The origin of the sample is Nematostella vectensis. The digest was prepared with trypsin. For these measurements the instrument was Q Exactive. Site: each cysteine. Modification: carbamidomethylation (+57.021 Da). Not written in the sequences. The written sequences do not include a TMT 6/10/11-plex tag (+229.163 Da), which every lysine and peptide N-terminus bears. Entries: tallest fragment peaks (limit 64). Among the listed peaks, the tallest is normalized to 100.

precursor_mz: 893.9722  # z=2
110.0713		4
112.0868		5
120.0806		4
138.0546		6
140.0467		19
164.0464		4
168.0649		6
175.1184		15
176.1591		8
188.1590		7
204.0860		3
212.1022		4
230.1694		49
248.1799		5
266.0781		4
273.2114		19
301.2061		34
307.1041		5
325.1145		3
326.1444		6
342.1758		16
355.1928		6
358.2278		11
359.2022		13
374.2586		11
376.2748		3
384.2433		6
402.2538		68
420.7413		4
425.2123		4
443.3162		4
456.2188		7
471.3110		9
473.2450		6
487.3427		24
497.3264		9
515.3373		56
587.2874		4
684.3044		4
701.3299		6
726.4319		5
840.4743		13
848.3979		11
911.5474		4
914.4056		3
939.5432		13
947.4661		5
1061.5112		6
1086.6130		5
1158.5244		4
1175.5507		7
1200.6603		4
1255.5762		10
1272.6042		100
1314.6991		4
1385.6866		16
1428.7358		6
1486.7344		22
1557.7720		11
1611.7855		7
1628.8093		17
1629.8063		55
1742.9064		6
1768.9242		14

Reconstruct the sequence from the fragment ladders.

The 2+ precursor ion, m/z 893.9722, has neutral mass 1785.930 Da.

Series: y; read from: C-terminus; start: water plus a proton (19.018):
y1 175.1184: +156.1006 = R
y3 359.2022: +184.0838 = perhaps P + S (order unknown)
y4 473.2450: +114.0428 = N
y5 587.2874: +114.0424 = N
y6 701.3299: +114.0425 = N
y7 848.3979: +147.0680 = F
y8 947.4661: +99.0682 = V
y9 1061.5112: +114.0451 = N
y10 1175.5507: +114.0395 = N
y11 1272.6042: +97.0535 = P
y12 1385.6866: +113.0824 = L/I
y13 1486.7344: +101.0478 = T
Subtracting the last y ion from MH+: 300.20 = A with the terminal +229.16

Reading the b ions from the N-terminus, with a proton (1.007) as the start:
b1 301.2061: +300.1988 = A with the terminal +229.16
b2 402.2538: +101.0477 = T
b3 515.3373: +113.0835 = L/I
b5 726.4319: +211.0946 = perhaps N + P (order unknown)
b6 840.4743: +114.0424 = N
b7 939.5432: +99.0689 = V
b8 1086.6130: +147.0698 = F
b9 1200.6603: +114.0473 = N
b10 1314.6991: +114.0388 = N
b11 1428.7358: +114.0367 = N
Subtracting water and the last b ion from MH+: 340.19 = a gap, not read here

Result: ATLPNNVFNNN{184.0838}R, incomplete where a mass is shown. Read L as L or I.

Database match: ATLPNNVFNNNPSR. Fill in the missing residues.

- PS: calculated 184.085, observed 184.0838
Whole peptide: calculated 1785.932 Da, measured 1785.930.

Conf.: 0.99
Labelled peaks:
- y1, 175.1184
- y3, 359.2022
- y4, 473.2450
- y5, 587.2874
- y6, 701.3299
- y7, 848.3979
- y8, 947.4661
- y9, 1061.5112
- y10, 1175.5507
- y11, 1272.6042
- y12, 1385.6866
- y13, 1486.7344
- b1, 301.2061
- b2, 402.2538
- b3, 515.3373
- b5, 726.4319
- b6, 840.4743
- b7, 939.5432
- b8, 1086.6130
- b9, 1200.6603
- b10, 1314.6991
- b11, 1428.7358
- y3-NH3, 342.1758
- y4-NH3, 456.2188
- y6-NH3, 684.3044
- y10-NH3, 1158.5244
- y11-NH3, 1255.5762
- b2-H2O, 384.2433
- b3-H2O, 497.3264
- a1, 273.2114
- a2, 374.2586
- a3, 487.3427
- a7, 911.5474
- internal-PN, 212.1022
- internal-PNN, 326.1444
- internal-PNNV, 425.2123
- Imm-R-NH3, 112.0868
- Imm-F, 120.0806
- whole tag, 230.1694